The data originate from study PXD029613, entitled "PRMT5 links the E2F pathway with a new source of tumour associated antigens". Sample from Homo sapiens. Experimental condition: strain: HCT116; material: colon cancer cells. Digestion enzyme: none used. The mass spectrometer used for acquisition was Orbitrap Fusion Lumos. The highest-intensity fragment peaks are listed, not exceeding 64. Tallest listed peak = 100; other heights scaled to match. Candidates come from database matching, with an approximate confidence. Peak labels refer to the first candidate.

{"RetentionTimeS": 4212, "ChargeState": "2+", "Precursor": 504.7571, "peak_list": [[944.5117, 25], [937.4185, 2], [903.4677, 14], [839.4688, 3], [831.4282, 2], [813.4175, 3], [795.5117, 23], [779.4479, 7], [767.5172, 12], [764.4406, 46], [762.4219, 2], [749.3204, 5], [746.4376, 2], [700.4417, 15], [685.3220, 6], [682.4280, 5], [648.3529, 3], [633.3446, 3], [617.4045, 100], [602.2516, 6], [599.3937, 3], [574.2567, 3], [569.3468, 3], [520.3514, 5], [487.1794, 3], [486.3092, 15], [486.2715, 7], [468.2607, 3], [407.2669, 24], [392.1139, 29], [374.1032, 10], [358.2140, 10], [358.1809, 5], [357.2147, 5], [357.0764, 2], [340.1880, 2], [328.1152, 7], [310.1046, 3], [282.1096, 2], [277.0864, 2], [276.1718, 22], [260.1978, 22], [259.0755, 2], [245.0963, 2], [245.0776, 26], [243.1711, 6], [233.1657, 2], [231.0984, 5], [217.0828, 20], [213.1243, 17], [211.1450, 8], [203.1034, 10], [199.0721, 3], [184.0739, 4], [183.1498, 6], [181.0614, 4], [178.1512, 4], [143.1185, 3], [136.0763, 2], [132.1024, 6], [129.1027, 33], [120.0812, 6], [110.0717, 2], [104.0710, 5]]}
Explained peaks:
132.1024: y1
260.1978: y2
407.2669: y3
520.3514: y4
617.4045: y5
764.4406: y6
245.0776: b2
392.1139: b3
602.2516: b5
749.3204: b6
243.1711: y2-NH3
700.4417: y6-CH4SO
328.1152: b3-CH4SO
374.1032: b3-H2O
685.3220: b6-CH4SO
813.4175: b7-CH4SO
217.0828: a2
574.2567: a5
183.1498: int. PI-CO
211.1450: int. PI
245.0963: int. M(+15.99)P
259.0755: int. EM(+15.99)-H2O
276.1718: int. FK
277.0864: int. EM(+15.99)
358.1809: int. M(+15.99)PI
358.2140: int. PIF
486.3092: int. PIFK
120.0812: imm. F
ID: DEM(+15.99)PIFKL - secure, 99%
Modifications: oxidation on M3
Elemental formula: C46H73N9O14S
Monoisotopic mass: 1007.4998 Da
Error: -0.1 ppm
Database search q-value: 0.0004
From protein: E3 ubiquitin-protein ligase DZIP3 (DZIP3, Q86Y13)